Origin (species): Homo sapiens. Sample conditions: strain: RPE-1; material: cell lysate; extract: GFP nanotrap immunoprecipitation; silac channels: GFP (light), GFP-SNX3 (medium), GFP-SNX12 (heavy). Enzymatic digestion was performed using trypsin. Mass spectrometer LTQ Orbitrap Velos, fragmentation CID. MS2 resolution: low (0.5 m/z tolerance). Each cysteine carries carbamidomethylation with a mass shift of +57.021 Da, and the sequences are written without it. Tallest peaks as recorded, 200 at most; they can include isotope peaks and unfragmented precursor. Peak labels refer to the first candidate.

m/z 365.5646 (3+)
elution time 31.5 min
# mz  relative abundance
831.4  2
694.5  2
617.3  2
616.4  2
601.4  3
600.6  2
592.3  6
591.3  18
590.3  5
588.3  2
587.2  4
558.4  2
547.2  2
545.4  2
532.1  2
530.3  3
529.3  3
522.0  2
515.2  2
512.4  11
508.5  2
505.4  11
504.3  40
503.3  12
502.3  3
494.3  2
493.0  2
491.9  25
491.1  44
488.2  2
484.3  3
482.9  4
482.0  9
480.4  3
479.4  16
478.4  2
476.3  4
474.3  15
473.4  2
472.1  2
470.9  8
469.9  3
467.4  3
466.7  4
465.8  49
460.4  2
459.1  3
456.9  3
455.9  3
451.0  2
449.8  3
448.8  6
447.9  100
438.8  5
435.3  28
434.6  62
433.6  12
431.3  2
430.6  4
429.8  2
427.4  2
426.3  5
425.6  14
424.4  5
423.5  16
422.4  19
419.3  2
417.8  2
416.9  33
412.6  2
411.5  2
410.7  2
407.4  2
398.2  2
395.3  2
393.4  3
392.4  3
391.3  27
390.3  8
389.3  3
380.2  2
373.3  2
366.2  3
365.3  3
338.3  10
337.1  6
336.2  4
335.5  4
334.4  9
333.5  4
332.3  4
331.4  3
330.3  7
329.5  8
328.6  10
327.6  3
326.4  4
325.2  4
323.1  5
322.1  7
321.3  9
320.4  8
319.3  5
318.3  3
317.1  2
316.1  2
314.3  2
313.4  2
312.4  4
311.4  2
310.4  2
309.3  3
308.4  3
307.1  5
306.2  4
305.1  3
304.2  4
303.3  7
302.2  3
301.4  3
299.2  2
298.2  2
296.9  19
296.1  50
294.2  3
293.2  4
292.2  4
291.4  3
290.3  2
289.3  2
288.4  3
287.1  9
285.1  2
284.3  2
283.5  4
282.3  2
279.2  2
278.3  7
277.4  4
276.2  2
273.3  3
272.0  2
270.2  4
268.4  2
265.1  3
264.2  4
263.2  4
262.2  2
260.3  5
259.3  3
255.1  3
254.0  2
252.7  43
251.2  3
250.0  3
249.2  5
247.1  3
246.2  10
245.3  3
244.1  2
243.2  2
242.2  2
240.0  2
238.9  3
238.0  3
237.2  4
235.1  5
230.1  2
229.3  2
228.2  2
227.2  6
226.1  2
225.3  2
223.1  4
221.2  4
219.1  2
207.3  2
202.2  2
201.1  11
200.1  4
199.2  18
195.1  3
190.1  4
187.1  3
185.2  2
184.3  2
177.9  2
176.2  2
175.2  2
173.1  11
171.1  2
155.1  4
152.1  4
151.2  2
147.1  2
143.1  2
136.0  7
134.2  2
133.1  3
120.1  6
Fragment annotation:
151.2	y1
199.2	a2
227.2	b2
246.2	y2-H2O
252.7	b4++
264.2	y2
296.1	y5++
389.3	b3
434.6	y7++
491.1	y8++
494.3	y4
504.3	b4
505.4	b4 13C
591.3	y5
592.3	y5 13C
Potential peptides:
  LIR(+6)DPETIK(+4) (likely, 70%)